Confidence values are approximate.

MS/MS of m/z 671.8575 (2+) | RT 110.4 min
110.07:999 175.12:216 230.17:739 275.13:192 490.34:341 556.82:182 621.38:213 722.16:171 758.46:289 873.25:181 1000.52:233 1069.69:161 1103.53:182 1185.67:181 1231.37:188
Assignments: 110.07 (imm(H)); 490.34 (b2); 758.46 (b4); 1000.52 (y7); 175.12 (y1); 621.38 (b3)
Best hit: [TMT6plex]-IFMHHLC[Carbamidomethyl]R, confident, 99%
Mods: a TMT 6/10/11-plex tag on the N-terminus and carbamidomethylation on C7
Explained intensity: 51%
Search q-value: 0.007
Protein: Myb-binding protein 1A (Mybbp1a, Q7TPV4)

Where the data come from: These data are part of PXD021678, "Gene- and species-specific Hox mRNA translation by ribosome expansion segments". The sample comes from Mus musculus. Sample details: strain: FVB; material: embryo lysate; time: embryonic day 11.5; extract: 4xS1m aptamer RNA pulldown, RNase A eluate. Cleaved with trypsin. The fragmentation method was HCD, and the measurements were made on LTQ Orbitrap Elite. Fragment m/z values are accurate only to about 0.5.